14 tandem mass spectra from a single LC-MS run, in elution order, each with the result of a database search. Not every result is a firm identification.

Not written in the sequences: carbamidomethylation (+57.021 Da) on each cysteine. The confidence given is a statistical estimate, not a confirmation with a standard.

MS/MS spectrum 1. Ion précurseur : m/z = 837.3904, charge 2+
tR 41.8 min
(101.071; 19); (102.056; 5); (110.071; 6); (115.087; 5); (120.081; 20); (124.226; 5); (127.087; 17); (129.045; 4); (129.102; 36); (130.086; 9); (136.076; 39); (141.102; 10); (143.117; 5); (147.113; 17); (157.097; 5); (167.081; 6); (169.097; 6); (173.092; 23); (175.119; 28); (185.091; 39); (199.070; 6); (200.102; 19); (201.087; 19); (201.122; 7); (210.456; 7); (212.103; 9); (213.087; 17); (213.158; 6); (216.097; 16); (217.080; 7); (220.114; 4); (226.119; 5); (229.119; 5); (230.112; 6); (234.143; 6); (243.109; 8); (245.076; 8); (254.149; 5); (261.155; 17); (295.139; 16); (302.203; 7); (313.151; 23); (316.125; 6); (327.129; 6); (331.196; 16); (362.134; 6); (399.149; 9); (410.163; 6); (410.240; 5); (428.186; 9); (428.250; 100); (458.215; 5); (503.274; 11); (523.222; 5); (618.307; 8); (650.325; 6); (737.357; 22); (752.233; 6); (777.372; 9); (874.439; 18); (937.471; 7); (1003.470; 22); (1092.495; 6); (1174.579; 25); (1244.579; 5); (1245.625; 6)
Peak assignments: a2 (185.091), Imm-Y (136.076), y1-H2O (129.102), internal-PNT (313.151), y6 (737.357), Imm-F (120.081), Imm-Q (101.071), y1 (147.113), b2 (213.087), y2 (261.155), internal-PNT-H2O (295.139), y1-NH3 (130.086), y8 (937.471), b4-H2O (410.163), y5 (650.325), b3 (327.129), y11 (1244.579)
Rank 1: DPNTGSYSISFNQNK selected as M+2
Probability correct: 0.99

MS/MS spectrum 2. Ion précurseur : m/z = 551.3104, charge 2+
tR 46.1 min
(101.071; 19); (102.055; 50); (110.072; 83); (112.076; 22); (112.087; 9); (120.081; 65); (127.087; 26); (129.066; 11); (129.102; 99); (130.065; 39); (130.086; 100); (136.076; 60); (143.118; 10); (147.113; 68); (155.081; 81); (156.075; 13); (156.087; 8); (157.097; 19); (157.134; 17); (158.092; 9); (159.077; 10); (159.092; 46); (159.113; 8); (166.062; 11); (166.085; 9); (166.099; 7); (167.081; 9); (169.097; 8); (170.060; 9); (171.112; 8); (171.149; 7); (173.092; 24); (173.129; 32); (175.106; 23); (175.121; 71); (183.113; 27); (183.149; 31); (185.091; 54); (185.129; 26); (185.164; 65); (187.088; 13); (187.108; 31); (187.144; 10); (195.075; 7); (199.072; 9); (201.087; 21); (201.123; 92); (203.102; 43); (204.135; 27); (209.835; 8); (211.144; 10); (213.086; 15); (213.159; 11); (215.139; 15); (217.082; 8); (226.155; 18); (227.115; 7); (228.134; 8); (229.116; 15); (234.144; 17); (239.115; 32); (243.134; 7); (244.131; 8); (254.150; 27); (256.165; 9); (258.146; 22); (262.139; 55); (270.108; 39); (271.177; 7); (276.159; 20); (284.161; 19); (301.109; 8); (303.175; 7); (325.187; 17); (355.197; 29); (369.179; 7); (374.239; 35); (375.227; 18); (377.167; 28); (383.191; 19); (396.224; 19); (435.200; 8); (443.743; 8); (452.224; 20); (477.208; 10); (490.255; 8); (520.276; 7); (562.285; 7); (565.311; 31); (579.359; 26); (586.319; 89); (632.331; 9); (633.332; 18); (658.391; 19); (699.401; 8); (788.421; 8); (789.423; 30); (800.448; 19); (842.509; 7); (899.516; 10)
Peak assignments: y1-NH3 (130.086), y1-H2O (129.102), y6 (586.319), y1 (147.113), b2-H2O (185.091), b2 (203.102), internal-PN[Deamidated]G (270.108), y4 (374.239), y2-NH3 (187.108), y2 (204.135), a2 (175.106), internal-LPN[Deamidated]G (383.191), y8 (800.448), b3-H2O (284.161), y9 (899.516), y7 (699.401), internal-GIG (228.134)
Rank 1: TTVTLPN[Deamidated]GIGK
Probability correct: 0.98

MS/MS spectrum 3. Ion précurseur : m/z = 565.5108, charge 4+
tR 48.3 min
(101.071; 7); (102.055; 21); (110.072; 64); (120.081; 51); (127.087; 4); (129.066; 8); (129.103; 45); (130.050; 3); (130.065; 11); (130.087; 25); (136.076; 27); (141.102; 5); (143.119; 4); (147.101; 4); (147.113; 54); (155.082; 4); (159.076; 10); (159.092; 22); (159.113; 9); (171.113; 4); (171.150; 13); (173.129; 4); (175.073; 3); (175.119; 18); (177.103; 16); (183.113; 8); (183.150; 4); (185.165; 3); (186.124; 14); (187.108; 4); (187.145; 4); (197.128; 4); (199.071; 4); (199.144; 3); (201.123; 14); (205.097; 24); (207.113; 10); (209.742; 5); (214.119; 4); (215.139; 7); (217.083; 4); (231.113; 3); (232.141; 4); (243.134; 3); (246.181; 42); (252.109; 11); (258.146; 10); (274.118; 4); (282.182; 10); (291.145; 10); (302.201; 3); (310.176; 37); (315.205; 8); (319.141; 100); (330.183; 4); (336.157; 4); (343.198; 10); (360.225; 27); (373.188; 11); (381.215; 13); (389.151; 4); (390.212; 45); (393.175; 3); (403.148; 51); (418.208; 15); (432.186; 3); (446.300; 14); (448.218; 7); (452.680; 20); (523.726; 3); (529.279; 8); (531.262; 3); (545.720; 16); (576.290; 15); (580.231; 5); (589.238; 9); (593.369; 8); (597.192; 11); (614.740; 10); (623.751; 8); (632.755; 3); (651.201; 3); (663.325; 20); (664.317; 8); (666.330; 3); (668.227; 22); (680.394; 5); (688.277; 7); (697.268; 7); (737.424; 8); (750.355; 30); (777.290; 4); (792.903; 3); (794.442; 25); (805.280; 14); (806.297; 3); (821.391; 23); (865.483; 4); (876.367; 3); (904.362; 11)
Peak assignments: Imm-H (110.072), y1 (147.113), Imm-F (120.081), b7^2 (403.148), y1-H2O (129.103), y2 (246.181), y8 (794.442), y1-NH3 (130.087), b6 (668.227), Imm-W (159.092), Imm-E (102.055), b8^2 (452.680), b9^2 (545.720), y12-NH3^2 (576.290), y4 (446.300), b7 (805.280), internal-TV (201.123), internal-VV-CO (171.150), b8 (904.362), internal-VWS (373.188), b2 (252.109), b5 (597.192), b10^2 (589.238), internal-AG (129.066), internal-TV-H2O (183.113), y5 (593.369), y7 (737.424), b11-H2O^2 (623.751), internal-AG-CO (101.071), b12^2 (697.268), y4-NH3^2 (215.139), b12-H2O^2 (688.277), y6 (680.394), b10-H2O^2 (580.231), a7 (777.290), y9 (865.483), internal-SE (217.083), internal-SFT (336.157), y3^2 (173.129), internal-WS (274.118), internal-SE-H2O (199.071), internal-VV (199.144), b6-NH3 (651.201), a8 (876.367), b11^2 (632.755), internal-SS (175.073), internal-GSFT (393.175)
Rank 1: HNDDDAHVWSSEAGGSFTVVK selected as M+1
Probability correct: 0.99

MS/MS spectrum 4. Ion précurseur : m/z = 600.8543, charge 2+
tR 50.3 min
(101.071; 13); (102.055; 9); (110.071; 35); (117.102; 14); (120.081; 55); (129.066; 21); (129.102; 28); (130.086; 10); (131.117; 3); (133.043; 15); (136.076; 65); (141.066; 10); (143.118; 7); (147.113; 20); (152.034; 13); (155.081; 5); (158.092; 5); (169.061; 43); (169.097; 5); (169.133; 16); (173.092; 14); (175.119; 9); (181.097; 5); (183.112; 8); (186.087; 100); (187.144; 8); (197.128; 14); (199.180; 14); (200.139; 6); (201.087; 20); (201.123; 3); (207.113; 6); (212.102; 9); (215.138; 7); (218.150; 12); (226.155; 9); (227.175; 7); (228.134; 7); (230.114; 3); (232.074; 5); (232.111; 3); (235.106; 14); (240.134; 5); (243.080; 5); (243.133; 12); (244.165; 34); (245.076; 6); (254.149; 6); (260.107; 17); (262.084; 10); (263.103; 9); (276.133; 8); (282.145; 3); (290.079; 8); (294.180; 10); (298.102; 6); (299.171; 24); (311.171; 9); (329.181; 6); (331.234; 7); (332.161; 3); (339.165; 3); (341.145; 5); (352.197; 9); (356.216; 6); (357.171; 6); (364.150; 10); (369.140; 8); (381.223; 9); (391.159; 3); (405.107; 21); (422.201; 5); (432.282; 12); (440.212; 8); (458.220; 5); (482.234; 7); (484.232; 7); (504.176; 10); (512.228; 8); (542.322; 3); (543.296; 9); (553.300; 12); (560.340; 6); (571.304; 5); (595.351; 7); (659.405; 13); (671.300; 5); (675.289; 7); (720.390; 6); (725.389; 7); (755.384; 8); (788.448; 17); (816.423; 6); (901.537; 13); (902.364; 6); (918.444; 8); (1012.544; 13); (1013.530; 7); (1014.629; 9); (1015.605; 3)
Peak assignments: b2 (186.087), b2-NH3 (169.061), y1-H2O (129.102), b3 (299.171), y1 (147.113), y7 (788.448), Imm-Q (101.071), y8 (901.537), y6 (659.405), y2 (218.150), y4 (432.282), y1-NH3 (130.086), Imm-E (102.055), internal-VQT-H2O (311.171), y3 (331.234), y2-H2O (200.139), internal-VQT (329.181), internal-LLE (356.216), y5 (560.340), a2 (158.092), b3-NH3 (282.145), y2-NH3 (201.123)
Rank 1: GQLLEVQTIAK selected as M+1
Probability correct: 0.99

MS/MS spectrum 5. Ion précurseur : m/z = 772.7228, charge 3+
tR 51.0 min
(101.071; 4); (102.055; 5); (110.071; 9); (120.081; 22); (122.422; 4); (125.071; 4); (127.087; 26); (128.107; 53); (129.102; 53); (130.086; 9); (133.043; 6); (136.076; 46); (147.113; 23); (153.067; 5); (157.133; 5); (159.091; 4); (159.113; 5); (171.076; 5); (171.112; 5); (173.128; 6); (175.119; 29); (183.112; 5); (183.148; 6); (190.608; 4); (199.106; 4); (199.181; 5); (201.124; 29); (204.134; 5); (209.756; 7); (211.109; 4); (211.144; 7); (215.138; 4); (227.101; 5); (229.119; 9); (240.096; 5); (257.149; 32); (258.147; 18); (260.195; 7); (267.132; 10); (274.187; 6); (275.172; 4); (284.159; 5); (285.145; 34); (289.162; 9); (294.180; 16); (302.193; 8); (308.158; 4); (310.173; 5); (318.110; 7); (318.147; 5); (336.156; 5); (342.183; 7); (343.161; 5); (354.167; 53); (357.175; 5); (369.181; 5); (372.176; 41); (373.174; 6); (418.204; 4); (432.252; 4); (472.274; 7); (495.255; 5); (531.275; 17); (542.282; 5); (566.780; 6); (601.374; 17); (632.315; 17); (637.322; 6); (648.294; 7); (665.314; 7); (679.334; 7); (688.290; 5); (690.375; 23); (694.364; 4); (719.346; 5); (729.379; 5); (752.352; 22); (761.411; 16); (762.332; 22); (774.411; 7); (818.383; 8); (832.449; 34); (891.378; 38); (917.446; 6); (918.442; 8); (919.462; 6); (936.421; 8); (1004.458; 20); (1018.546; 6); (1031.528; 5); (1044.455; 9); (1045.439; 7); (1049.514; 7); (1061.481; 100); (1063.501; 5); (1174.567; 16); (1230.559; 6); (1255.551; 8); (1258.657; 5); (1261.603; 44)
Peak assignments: y1-H2O (129.102), y9 (832.449), a2 (201.124), y7 (690.375), y1 (147.113), b7 (752.352), y2-NH3 (258.147), y8 (761.411), Imm-H (110.071), y1-NH3 (130.086), b2 (229.119), b9-H2O (918.442), b9 (936.421), b10 (1049.514), b6 (665.314), y11 (1018.546), b11-H2O^2 (566.780), b10-H2O (1031.528), y2 (275.172), Imm-Q (101.071), b2-H2O (211.109)
Rank 1: LDIDHASPSLTM[Oxidation]SVAAGGTSIQK selected as M+1
Probability correct: 0.90

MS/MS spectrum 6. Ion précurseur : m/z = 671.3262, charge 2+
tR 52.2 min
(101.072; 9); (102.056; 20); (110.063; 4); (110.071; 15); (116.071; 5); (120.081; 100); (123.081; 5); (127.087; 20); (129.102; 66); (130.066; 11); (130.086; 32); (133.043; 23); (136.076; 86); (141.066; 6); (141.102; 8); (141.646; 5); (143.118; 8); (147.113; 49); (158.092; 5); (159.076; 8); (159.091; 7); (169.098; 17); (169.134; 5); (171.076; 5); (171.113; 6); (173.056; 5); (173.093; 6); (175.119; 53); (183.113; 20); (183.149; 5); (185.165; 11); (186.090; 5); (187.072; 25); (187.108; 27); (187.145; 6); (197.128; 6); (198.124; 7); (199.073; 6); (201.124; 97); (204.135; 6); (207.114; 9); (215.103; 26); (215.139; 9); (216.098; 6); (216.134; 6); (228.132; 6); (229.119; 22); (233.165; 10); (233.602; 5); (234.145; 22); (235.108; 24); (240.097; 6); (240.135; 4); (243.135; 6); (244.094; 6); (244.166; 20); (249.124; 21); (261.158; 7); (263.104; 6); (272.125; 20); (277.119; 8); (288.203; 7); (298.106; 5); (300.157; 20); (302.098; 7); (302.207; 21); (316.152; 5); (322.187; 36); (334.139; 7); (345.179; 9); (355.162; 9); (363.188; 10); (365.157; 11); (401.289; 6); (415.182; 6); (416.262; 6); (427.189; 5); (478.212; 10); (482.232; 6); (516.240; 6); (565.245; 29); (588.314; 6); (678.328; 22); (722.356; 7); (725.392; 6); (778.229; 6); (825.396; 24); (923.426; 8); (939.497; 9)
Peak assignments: Imm-F (120.081), y1-H2O (129.102), y1 (147.113), y1-NH3 (130.086), y5 (565.245), a2 (187.108), b2 (215.103), y7 (825.396), y2 (234.145), y6 (678.328), internal-GEL (300.157), b3 (272.125), Imm-E (102.056), y3 (363.188), y4 (478.212), y3-H2O (345.179), internal-DGE (302.098), y2-H2O (216.134), internal-DGEL (415.182), internal-LSD (316.152)
Rank 1: VDGELFLSDESK selected as M+3
Probability correct: 0.99

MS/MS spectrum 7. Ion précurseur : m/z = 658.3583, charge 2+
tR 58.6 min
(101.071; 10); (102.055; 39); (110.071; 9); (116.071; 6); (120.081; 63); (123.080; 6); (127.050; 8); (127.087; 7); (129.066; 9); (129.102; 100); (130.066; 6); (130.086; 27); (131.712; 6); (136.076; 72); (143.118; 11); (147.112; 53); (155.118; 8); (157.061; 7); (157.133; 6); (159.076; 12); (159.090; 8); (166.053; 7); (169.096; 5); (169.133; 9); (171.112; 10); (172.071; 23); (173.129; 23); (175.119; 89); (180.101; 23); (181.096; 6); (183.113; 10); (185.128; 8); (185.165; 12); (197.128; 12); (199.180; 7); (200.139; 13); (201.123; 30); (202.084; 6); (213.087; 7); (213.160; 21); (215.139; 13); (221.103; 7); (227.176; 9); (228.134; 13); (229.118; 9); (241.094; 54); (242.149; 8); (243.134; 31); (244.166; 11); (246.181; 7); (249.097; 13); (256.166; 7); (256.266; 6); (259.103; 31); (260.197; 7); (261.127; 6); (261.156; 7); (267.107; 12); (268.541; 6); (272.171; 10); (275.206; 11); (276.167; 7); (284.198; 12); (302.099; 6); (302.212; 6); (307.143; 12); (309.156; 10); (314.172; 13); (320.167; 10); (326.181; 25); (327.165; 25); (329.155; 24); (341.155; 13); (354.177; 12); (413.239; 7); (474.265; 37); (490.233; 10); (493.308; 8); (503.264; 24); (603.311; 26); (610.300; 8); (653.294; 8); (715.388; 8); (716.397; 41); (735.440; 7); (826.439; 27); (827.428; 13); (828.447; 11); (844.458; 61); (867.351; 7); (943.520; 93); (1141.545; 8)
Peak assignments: y8 (943.520), y1 (175.119), y7 (844.458), b3-H2O (241.094), y6 (716.397), Imm-E (102.055), y4 (474.265), b3 (259.103), y7-H2O (826.439), y5 (603.311), b2 (172.071), y7-NH3 (827.428), b4-H2O (354.177), Imm-Q (101.071), internal-LEGL (413.239)
Rank 1: GNSIVQLEGLER selected as M+1
Probability correct: 0.99

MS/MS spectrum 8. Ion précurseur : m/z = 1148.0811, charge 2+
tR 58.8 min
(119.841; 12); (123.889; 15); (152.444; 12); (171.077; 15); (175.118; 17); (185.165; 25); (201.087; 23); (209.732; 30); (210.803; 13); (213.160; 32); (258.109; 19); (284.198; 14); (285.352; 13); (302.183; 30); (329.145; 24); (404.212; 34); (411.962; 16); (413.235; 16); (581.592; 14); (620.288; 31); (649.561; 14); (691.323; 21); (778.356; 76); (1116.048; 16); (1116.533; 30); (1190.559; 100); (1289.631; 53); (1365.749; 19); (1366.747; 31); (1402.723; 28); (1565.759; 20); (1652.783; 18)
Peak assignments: y12 (1190.559), y8 (778.356), y13 (1289.631), y4 (404.212), b2 (213.160), y6 (620.288), y11-NH3 (1116.533), y14 (1402.723), a2 (185.165), internal-AEQ (329.145), internal-AE (201.087), y7 (691.323), y15 (1565.759), internal-EQ (258.109), y16 (1652.783), b4 (413.235), b3 (284.198)
Rank 1: LVAEQTSYLVGQNISATDDAAK selected as M+1
Probability correct: 0.99

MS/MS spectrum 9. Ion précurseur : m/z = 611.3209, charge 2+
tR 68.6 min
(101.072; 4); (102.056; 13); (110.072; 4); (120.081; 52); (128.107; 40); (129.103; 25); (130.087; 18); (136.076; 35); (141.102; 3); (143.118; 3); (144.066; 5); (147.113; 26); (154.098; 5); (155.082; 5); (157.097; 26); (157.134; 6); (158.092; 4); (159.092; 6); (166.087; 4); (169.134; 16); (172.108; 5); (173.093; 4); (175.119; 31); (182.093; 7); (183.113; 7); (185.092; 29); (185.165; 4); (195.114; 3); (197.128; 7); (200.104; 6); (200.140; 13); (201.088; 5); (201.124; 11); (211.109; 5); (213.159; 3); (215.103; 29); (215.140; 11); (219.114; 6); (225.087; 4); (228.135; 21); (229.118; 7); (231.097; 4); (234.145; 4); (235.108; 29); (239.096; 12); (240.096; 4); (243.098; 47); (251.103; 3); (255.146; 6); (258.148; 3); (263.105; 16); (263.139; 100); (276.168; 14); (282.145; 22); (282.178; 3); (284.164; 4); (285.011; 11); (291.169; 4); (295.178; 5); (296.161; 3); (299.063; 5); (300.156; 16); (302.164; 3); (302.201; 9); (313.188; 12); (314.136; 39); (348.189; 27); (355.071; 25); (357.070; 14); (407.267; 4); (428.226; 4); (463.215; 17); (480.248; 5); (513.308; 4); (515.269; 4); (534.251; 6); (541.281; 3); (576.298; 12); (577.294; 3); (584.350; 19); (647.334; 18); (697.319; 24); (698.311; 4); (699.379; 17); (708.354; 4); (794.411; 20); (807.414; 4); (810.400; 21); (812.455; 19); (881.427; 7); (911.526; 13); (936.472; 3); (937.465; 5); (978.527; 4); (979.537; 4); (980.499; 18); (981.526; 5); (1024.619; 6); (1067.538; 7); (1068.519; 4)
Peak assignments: Imm-F (120.081), b2 (185.092), a2 (157.097), y1 (147.113), y1-H2O (129.103), y1-NH3 (130.087), y4-NH3 (463.215), Imm-E (102.056), y4 (480.248), b3 (284.164), y7 (807.414), y6 (708.354), y8 (936.472)
Rank 1: SPVEVLDFADK selected as M+2
Probability correct: 0.50
Other possibilities: other (0.50)

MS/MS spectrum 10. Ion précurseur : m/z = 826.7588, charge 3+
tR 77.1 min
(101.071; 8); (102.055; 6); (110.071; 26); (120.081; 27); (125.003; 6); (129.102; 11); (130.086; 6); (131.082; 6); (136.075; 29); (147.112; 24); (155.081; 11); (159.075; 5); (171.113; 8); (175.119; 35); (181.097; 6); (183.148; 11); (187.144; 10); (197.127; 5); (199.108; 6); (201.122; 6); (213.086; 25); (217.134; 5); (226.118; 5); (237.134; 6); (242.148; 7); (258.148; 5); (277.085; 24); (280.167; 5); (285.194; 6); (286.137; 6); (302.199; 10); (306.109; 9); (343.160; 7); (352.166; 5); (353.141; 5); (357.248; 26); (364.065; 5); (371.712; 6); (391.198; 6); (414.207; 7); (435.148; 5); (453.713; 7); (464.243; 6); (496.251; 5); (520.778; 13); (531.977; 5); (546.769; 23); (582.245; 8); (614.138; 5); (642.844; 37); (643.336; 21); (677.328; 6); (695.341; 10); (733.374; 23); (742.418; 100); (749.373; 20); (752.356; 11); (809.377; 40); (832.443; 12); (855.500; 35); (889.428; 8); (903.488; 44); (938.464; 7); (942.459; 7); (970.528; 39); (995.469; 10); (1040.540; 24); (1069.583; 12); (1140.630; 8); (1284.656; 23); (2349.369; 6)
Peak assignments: y6 (742.418), b8 (809.377), y8 (970.528), y1 (175.119), y7 (855.500), Imm-H (110.071), y9 (1069.583), b7 (752.356), b6 (695.341), y10 (1140.630), b5 (582.245), Imm-Q (101.071), b9^2 (453.713), y3-NH3 (414.207), Imm-E (102.055), y6^2 (371.712), b2 (237.134), b6-H2O (677.328), internal-AVD (286.137), b3 (352.166)
Rank 1: VHDETLGGPLSTEAVDLPTLQQR selected as M+2
Probability correct: 0.99

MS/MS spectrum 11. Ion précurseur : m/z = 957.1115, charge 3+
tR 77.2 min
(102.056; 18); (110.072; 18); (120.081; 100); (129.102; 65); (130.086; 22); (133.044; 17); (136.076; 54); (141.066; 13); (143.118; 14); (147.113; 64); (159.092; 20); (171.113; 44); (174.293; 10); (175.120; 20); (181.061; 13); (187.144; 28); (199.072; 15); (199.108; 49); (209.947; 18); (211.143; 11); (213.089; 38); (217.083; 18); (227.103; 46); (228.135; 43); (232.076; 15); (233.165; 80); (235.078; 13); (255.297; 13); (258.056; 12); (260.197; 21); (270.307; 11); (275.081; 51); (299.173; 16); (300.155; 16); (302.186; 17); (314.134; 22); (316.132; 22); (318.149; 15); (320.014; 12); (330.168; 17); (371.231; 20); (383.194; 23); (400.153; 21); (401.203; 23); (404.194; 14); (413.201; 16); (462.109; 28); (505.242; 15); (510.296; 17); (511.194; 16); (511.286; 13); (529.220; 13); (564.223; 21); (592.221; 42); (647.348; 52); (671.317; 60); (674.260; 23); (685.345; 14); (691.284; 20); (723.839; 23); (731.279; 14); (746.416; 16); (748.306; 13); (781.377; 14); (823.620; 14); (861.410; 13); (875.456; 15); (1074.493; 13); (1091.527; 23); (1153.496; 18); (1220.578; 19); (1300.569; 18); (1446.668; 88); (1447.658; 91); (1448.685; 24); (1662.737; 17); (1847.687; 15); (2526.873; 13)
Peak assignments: y12 (1446.668), y1-H2O (129.102), y1 (147.113), Imm-Y (136.076), y5 (647.348), b2 (275.081), b5 (592.221), b4-NH3 (462.109), y12^2 (723.839), y9 (1091.527), internal-GLET (401.203), b6-NH3 (674.260), y1-NH3 (130.086), internal-DTP (314.134), a5 (564.223), y2 (260.197), b6 (691.284), y10 (1220.578), Imm-E (102.056), Imm-H (110.072), internal-TID (330.168), y4 (510.296), y14 (1662.737), a1 (133.044), internal-GLE (300.155), y6 (746.416), internal-M[Oxidation]GL (318.149), y7 (875.456), b7-NH3 (731.279), y9-NH3 (1074.493), b7 (748.306), b8 (861.410), b2-NH3 (258.056)
Rank 1: CNM[Oxidation]GLVGLETIDTPEESEEVHSYIK selected as M+3
Probability correct: 0.99

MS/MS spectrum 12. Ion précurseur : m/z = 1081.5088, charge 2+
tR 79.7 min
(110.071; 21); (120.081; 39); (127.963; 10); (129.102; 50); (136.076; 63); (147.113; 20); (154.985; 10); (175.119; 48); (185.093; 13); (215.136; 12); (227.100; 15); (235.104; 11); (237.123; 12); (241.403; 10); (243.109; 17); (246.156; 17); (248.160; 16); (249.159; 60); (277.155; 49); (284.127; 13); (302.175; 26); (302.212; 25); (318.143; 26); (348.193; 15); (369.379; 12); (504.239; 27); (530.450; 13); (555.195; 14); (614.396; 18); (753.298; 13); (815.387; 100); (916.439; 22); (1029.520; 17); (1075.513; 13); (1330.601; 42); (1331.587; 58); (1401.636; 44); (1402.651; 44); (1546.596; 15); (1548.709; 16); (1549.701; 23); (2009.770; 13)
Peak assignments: y7 (815.387), Imm-Y (136.076), a2 (249.159), b2 (277.155), y1 (175.119), y13 M+1 (1402.651), y13 (1401.636), y12 (1330.601), Imm-F (120.081), y4 (504.239), y14 M+1 (1549.701), y8 (916.439), y9 (1029.520), y2 (246.156), y14 (1548.709), b3 (348.193)
Rank 1: LYATYFAGDELTPVDEEAR selected as M+2
Probability correct: 0.99

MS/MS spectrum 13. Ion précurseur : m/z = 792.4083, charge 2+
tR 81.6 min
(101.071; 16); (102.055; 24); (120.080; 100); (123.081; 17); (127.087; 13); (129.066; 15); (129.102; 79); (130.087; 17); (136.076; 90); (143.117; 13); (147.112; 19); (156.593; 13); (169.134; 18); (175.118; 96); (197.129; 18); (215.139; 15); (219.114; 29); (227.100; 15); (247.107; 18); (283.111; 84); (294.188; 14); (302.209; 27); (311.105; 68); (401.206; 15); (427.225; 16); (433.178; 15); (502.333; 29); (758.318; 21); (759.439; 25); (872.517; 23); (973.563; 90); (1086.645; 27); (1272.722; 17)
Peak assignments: y1 (175.118), y9 (973.563), Imm-Y (136.076), a2 (283.111), b2 (311.105), y4 (502.333), y10 (1086.645), y7 (759.439), Imm-E (102.055), y8 (872.517), internal-IT-H2O (197.129), b2-CH4SO (247.107), y12 (1272.722), internal-IT (215.139)
Rank 1: M[Oxidation]YGEITLAADTIIR selected as M+1
Probability correct: 0.99

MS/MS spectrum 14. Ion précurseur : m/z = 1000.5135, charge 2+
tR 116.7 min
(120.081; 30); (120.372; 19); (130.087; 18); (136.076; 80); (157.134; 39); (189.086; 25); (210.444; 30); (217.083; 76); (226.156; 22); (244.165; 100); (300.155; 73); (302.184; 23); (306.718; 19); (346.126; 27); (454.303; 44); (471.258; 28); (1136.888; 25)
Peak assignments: y2 (244.165), Imm-Y (136.076), b3 (300.155), y4 (454.303), a2 (157.134), Imm-F (120.081), internal-LPYP (471.258), y2-H2O (226.156), y1-NH3 (130.087)
Rank 1: ALDAYNDFFNLPYPLPK selected as M+2
Probability correct: 0.55
Other possibilities: other (0.45)

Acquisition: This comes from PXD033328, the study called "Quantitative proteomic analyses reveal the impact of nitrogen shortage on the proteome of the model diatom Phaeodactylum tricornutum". The biological source of the sample is Phaeodactylum tricornutum. Recorded for this sample: strain: Pt1 CCMP2561; material: cells; time: 7 days. Digestion enzyme: trypsin. Instrument: Q Exactive HF (fragmentation by HCD).